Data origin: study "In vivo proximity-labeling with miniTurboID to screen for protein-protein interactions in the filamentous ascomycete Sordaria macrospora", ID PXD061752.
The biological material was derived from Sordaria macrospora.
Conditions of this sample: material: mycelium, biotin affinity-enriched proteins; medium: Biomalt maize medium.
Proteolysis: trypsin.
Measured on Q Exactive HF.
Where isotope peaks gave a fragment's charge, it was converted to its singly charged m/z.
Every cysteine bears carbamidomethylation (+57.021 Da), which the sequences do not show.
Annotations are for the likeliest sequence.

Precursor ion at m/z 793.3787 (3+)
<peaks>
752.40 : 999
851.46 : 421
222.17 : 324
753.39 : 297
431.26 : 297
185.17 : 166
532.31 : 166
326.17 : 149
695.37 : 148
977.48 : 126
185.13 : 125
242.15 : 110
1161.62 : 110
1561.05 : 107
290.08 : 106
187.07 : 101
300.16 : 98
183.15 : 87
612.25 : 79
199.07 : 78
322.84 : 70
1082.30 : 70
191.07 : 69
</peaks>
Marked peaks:
* 431.26 = y(4)
* 532.31 = y(5) +T
* 695.37 = y(6) +Y
* 752.40 = y(7) +G
* 851.46 = y(8) +V
* 612.25 = b(6)
* 187.07 = internal-GE
* 290.08 = internal-CE
* 326.17 = internal-DPL
Candidate peptides: {"GDNDPLDVCEIGELVGYTGQVK": "good"}
Modifications: only the fixed ones
Error: +1.5 ppm
Explained intensity: 57%
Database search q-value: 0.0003
Organism: Sordaria macrospora